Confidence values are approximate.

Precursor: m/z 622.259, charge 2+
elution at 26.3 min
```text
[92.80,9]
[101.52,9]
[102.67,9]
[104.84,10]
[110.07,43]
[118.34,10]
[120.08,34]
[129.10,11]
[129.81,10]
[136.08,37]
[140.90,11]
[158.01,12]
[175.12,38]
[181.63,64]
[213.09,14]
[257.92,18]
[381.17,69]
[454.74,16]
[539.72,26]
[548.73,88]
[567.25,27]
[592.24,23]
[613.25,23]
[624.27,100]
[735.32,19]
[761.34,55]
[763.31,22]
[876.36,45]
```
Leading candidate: FGYDHGGGYDR
ID confidence: confident
Modified residues: none; Molecular formula: C55H70N16O18; Theoretical neutral mass: 1242.5054 Da; Bonds covered: 6 of 10
Peak labels:
```text
[92.80,9] ?
[101.52,9] ?
[102.67,9] ?
[104.84,10] ?
[110.07,43] H immonium
[118.34,10] ?
[120.08,34] F immonium
[129.10,11] ?
[129.81,10] ?
[136.08,37] Y immonium
[140.90,11] ?
[158.01,12] ?
[175.12,38] y1
[181.63,64] ?
[213.09,14] ?
[257.92,18] ?
[381.17,69] y7++
[454.74,16] ?
[539.72,26] y10-H2O++
[548.73,88] y10++
[567.25,27] y5
[592.24,23] ?
[613.25,23] precursor-H2O++
[624.27,100] y6
[735.32,19] ?
[761.34,55] y7
[763.31,22] ?
[876.36,45] y8
```

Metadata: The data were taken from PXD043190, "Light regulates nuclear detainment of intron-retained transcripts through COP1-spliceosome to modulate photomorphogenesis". Origin (species): Arabidopsis thaliana. Sample conditions: genotype: DCS3 overexpression (HA tag); treatment: immunoprecipitation bait DCS3 (HA tag). Peptides were generated by digestion with trypsin. The peptide ions were fragmented by HCD; the mass spectrometer was Orbitrap Fusion.